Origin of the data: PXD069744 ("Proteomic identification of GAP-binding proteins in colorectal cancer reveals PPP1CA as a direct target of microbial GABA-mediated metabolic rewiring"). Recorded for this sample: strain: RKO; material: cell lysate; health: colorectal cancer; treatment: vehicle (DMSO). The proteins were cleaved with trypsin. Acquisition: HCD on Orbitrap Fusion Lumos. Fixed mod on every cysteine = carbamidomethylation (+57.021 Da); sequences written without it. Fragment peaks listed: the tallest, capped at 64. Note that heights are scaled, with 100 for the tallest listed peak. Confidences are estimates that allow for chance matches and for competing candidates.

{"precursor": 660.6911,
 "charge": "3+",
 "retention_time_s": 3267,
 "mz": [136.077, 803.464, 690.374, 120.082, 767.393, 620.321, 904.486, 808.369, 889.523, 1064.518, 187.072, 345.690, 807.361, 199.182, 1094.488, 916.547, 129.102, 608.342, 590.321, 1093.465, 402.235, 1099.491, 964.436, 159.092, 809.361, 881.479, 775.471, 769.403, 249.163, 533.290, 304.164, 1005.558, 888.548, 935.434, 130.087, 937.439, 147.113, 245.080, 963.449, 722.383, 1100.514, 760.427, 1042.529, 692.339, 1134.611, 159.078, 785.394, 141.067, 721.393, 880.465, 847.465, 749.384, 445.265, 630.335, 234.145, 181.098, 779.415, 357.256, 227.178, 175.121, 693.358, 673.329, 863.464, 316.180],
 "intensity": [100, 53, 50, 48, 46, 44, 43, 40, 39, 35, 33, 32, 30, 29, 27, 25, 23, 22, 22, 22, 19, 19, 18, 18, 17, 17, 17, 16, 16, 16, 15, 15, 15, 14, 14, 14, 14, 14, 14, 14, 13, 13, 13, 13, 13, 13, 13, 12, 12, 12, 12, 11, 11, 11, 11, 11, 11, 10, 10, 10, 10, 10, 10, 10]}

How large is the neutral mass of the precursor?
It is 1979.051 Da, since (m/z − 1.00728) × 3 gives that value.

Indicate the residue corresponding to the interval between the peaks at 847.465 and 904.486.
They sit 57.021 apart, and that matches glycine (G) (residue mass 57.021).

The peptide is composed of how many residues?
19 amino acid residues.

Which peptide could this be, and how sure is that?
HRPQ(+0.98)VAIICGSGLGGLTDK
Probability correct: 90%
Other contenders: nothing close

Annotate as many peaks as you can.
* 129.102 = y1-18
* 130.087 = y1-17
* 147.113 = y1
* 345.690 = b6^2
* 402.235 = b7^2
* 533.290 = y5
* 590.321 = y6
* 630.335 = b12-18^2
* 690.374 = b6
* 722.383 = y15-17^2
* 760.427 = y8
* 775.471 = a7
* 803.464 = b7
* 847.465 = y9
* 888.548 = a8
* 904.486 = y10
* 916.547 = b8
* 1064.518 = y11

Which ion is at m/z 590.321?
You are looking at y6 at m/z 590.321, which corresponds to the last 6 residues (GGLTDK), charge 1+.

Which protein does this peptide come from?
Purine nucleoside phosphorylase (PNP, P00491), residues 23 to 41.